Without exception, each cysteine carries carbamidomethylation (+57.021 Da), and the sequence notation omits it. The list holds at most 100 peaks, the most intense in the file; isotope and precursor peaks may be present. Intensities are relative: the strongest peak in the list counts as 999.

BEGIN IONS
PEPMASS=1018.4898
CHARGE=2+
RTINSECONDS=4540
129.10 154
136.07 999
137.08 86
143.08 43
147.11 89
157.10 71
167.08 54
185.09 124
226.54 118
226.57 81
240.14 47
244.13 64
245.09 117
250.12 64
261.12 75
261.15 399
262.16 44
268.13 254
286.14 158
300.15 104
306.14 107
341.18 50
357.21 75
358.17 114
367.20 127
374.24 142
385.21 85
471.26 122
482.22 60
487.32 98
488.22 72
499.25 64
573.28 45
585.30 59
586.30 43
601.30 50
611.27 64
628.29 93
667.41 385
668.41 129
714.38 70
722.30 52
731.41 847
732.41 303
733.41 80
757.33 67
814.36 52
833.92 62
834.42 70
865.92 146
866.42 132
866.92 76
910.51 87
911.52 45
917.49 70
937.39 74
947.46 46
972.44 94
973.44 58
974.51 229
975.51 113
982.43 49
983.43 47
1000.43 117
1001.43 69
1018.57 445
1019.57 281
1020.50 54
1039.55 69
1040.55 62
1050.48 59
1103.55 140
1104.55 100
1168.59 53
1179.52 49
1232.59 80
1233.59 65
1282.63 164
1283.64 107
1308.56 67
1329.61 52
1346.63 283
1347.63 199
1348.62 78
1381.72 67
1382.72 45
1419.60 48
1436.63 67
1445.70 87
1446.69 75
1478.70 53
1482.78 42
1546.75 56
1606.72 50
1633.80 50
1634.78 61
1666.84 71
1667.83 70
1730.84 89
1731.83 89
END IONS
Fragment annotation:
ion	m/z
y1 +K	147.11
y2 +N	261.15
y3 +I	374.24
y4 +L	487.32
y6 +PM[Oxidation]	731.41
y7 +W	917.49
y8 +G	974.51
y9 +E	1103.55
y10 +E	1232.59
y11 +N	1346.63
y12 +V	1445.70
y13 +T	1546.75
y14 +S	1633.80
y15 +P	1730.84
y15 2+	865.92
y16 2+ +Y	947.46
b2 +AA	143.08
b3 +Y	306.14
y1-H2O	129.10
y2-NH3	244.13
y3-NH3	357.21
y6-CH4SO	667.41
y6-NH3	714.38
y8-CH4SO	910.51
y9-CH4SO	1039.55
y11-CH4SO	1282.63
y11-NH3	1329.61
y15-CH4SO	1666.84
y15-CH4SO 2+	833.92
internal PS-CO	157.10
internal PS-H2O	167.08
internal PS	185.09
internal PM[Oxidation]	245.09
internal YP	261.12
internal PST-H2O	268.13
internal PST	286.14
internal PSTV	385.21
internal PM[Oxidation]LI	471.26
internal PSTVN	499.25
internal PM[Oxidation]LIN	585.30
internal PSTVNE	628.29
imm Y	136.07
imm Y M+1	137.08
y2 M+1	262.16
internal PM[Oxidation]LIN M+1	586.30
y6-CH4SO M+1	668.41
y6 M+1	732.41
y15-CH4SO 2+ M+1	834.42
y15 2+ M+1	866.42
y15 2+ M+2	866.92
y8 M+1	975.51
y9-CH4SO M+1	1040.55
y9 M+1	1104.55
y10 M+1	1233.59
y11-CH4SO M+1	1283.64
y11 M+1	1347.63
Suggested sequence: AAYPSTVNEEGWPM[Oxidation]LINK
Match probability: 0.99
Chemical formula: C91H138N22O29S | Precursor mass error: -3.5 ppm | Explained intensity: 69% | Protein's organism: Fervidobacterium pennivorans

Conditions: The sample under study is from Fervidobacterium pennivorans DSM 9078. Conditions of this sample: strain: DSM 9078; genome: CP003260. The proteins underwent trypsin digestion. The instrument in this experiment was Orbitrap Exploris 480.